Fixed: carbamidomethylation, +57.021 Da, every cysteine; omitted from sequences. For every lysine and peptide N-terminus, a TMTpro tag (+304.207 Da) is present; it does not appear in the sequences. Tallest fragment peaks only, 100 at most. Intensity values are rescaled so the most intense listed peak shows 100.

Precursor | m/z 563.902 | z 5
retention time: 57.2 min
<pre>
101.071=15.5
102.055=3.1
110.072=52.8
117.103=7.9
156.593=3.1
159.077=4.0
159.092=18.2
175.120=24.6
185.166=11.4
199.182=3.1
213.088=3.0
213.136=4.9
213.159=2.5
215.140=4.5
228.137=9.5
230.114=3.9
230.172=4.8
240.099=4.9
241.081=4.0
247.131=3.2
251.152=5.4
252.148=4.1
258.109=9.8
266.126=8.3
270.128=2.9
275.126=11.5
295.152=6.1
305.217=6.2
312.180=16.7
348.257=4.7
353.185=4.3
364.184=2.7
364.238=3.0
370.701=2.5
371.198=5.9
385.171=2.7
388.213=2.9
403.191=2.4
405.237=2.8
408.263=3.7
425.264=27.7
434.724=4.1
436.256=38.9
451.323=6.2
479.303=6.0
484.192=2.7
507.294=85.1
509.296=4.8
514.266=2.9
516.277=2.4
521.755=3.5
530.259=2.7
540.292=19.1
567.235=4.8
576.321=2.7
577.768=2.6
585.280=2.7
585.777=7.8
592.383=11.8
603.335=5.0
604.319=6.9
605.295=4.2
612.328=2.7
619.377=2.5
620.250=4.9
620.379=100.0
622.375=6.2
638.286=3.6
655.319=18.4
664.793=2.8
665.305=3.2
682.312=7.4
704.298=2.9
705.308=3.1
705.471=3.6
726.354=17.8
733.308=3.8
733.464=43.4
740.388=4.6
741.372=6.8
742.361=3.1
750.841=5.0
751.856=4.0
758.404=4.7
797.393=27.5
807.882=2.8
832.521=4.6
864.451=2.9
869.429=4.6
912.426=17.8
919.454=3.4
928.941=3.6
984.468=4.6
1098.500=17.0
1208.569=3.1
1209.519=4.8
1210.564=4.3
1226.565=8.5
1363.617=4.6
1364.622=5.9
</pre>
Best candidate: MALLVQELLHHQWDAADDIHR
Confidence: 0.99
Mods: only the fixed ones | Elemental formula: C119[13C]7H196N34[15N]2O35S | Calculated monoisotopic mass: 2814.4560 Da | Backbone bonds with an ion: 16 of 20 | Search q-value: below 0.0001 | Neutral mass: 2814.474 Da | Residues the ladder does not order: V5-L9
Peak annotations:
ion	m/z
y1	175.120
y2	312.180
y2 2+	156.593
y3	425.264
y3 2+	213.136
y4	540.292
y5	655.319
y6	726.354
y7	797.393
y8	912.426
y9	1098.500
y10	1226.565
y11	1363.617
y11 2+	682.312
y12 2+	750.841
b1	436.256
b2	507.294
b3	620.379
b4	733.464
y2-NH3	295.152
y5-NH3	638.286
a1	408.263
a2	479.303
a3	592.383
a4	705.471
int LV-CO	185.166
int LV	213.159
int VQ	228.137
int QE-CO	230.114
int QE-H2O	240.099
int HH-CO	247.131
int LH	251.152
int QE	258.109
int HQ	266.126
int HH	275.126
int LLH	364.238
int LHH	388.213
int HQWD	567.235
Imm-Q	101.071
Imm-E	102.055
Imm-H	110.072
Imm-W	159.092
cleaved tag	305.217
y11 isotope	1364.622

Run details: Sample from Mus musculus. The sample: material: medial prefrontal cortex. The peptides result from digestion with trypsin. Source instrument: Orbitrap Fusion Lumos.